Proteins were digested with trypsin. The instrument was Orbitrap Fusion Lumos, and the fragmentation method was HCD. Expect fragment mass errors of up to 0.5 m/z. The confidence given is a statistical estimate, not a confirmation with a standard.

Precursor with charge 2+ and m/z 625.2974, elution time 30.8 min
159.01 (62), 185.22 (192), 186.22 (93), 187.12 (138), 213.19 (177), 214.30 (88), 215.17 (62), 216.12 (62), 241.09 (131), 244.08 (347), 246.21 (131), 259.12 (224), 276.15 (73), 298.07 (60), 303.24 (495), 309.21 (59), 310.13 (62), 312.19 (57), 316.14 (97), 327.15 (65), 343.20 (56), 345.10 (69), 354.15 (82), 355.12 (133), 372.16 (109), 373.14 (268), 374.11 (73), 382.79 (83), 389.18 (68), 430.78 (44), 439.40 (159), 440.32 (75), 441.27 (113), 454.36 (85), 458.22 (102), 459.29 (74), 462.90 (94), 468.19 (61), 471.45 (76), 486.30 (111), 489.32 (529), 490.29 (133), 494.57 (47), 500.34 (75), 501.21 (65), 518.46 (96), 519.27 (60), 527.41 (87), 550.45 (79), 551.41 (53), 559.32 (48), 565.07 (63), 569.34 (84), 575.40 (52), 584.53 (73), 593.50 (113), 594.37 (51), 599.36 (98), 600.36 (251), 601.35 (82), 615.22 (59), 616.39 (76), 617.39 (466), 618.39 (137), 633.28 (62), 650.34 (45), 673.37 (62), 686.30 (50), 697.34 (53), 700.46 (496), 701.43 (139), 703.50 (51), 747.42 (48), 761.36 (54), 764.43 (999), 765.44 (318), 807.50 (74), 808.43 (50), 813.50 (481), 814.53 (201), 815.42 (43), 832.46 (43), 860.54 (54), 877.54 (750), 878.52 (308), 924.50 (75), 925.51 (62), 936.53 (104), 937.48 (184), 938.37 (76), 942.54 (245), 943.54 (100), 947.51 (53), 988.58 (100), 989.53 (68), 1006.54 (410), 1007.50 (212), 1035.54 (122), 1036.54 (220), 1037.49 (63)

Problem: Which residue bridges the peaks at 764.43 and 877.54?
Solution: The interval measures 113.11 and matches leucine or isoleucine (L/I), residue mass 113.08.

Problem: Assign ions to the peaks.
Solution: 246.21 y2; 303.24 y3; 489.32 y4; 617.39 y5; 309.21 y5++; 764.43 y6; 382.79 y6++; 877.54 y7; 439.40 y7++; 1006.54 y8; 244.08 b3; 373.14 b4; 486.30 b5; 633.28 b6; 761.36 b7; 947.51 b8; 600.36 y5-NH3; 747.42 y6-NH3; 860.54 y7-NH3; 355.12 b4-H2O; 468.19 b5-H2O; 615.22 b6-H2O; 216.12 a3; 345.10 a4; 458.22 a5; 374.11 b4 M+1; 490.29 y4 M+1; 601.35 y5-NH3 M+1; 618.39 y5 M+1; 765.44 y6 M+1; 878.52 y7 M+1; 1007.50 y8 M+1

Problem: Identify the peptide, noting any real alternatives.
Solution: GGEELM[Oxidation]QWGVK 0.99

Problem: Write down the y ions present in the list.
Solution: y2, y3, y4, y5, y6, y7 and y8.

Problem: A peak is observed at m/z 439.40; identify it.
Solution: It is y7++ at m/z 439.40: the last 7 residues (LMQWGVK), charge 2+.

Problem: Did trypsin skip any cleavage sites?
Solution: Zero.